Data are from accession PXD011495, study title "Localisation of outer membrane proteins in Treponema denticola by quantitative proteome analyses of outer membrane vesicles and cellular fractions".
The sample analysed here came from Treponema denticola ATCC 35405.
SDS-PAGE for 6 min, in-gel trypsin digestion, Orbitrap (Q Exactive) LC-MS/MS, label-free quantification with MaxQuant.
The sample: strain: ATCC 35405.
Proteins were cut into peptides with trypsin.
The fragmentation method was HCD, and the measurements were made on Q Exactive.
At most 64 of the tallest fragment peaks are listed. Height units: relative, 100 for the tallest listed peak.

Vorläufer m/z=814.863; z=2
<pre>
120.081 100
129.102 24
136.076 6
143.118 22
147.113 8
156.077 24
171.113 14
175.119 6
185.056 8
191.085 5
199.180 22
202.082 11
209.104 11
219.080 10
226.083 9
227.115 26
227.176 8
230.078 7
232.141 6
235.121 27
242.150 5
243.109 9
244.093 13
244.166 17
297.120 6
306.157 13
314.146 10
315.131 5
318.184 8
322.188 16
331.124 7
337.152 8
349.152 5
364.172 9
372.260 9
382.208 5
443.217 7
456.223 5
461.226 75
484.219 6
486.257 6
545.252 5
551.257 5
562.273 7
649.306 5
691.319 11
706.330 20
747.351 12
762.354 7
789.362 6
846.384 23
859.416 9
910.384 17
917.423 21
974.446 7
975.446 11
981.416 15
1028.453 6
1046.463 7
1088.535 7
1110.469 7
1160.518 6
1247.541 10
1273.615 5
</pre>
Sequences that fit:
1. GLFSNEAGM(+15.99)GSTPHAH - 99%
Modifications: oxidation on M9
Formula: C68H101N21O24S
Explained intensity: 64%
Bonds covered: 12 of 15
Protein: Amino acid carrier family protein (TDE_1259, Q73N96)
Protein positions: 287-302
Protein's organism: Treponema denticola
Ion assignments:
120.081 → immonium F
143.118 → a2
156.077 → y1
171.113 → b2
202.082 → SN internal
209.104 → y2-H2O
226.083 → NE-H2O internal
227.115 → y2
235.121 → PH internal
244.093 → NE internal
297.120 → NEA-H2O internal
306.157 → PHA internal
315.131 → NEA internal
318.184 → b3
331.124 → SNE internal
349.152 → FSN internal
364.172 → y3
443.217 → y4-H2O
461.226 → y4
562.273 → y5
649.306 → y6
706.330 → y7
789.362 → y8-CH4SO
846.384 → y9-CH4SO
910.384 → y9
917.423 → y10-CH4SO
981.416 → y10
1046.463 → y11-CH4SO
1110.469 → y11
1247.541 → b13-H2O